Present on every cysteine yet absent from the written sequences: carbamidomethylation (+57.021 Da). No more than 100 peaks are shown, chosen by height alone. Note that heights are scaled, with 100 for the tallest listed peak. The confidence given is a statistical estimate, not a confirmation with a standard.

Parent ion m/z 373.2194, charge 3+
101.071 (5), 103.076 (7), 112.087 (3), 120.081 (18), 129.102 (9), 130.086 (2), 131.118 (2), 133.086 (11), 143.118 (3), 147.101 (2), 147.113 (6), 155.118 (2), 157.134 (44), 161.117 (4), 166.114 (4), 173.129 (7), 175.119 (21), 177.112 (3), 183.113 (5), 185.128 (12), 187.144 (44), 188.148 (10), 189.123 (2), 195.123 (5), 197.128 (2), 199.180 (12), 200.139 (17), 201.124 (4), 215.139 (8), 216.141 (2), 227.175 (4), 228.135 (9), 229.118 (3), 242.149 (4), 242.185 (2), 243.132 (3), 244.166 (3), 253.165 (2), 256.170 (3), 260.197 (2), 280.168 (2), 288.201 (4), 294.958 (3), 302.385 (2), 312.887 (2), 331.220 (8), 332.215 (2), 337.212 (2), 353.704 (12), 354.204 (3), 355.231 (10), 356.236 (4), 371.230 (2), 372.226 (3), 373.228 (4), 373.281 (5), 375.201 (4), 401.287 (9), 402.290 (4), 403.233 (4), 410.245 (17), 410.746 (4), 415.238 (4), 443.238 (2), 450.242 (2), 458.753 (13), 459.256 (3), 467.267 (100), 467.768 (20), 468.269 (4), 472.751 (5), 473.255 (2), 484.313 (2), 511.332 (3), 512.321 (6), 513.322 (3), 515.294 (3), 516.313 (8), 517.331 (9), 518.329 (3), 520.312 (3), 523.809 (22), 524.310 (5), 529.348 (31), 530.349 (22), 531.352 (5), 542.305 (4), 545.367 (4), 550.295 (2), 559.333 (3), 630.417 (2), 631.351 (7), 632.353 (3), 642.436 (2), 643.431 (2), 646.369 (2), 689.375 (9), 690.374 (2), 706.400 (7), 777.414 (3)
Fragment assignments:
175.119: y1 +R
331.220: y2 +R
166.114: y2++
280.168: y4++ +VE
706.400: y5 +F
353.704: y5++
410.245: y6++ +I
467.267: y7++ +N
523.809: y8++ +L
185.128: b2 +AL
443.238: y3-NH3
689.375: y5-NH3
458.753: y7-NH3++
515.294: y8-NH3++
157.134: a2
200.139: int LN-CO
201.124: int VE-CO
228.135: int LN
229.118: int VE
375.201: int NIF
112.087: Imm-R-NH3
120.081: Imm-F
354.204: y5++ iso1
410.746: y6++ iso1
459.256: y7-NH3++ iso1
467.768: y7++ iso1
468.269: y7++ iso2
524.310: y8++ iso1
690.374: y5-NH3 iso1
Suggested sequence: ALNIFVERR [0.99]
Mods: none
Theoretical neutral mass: 1116.6404 Da
Mass error: -3.6 ppm
Intensity explained: 50%
Cleavages seen: 7 of 8
Protein: 5'-AMP-activated protein kinase subunit gamma-2 (PRKAG2, Q9UGJ0)
Protein's organism: Homo sapiens
Measured neutral mass: 1116.636 Da
Residues the ladder does not order: V6-E7

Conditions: Derived from Homo sapiens. Experimental condition: material: cultured breast cancer cells. Cleaved with trypsin. Dissociation method: HCD.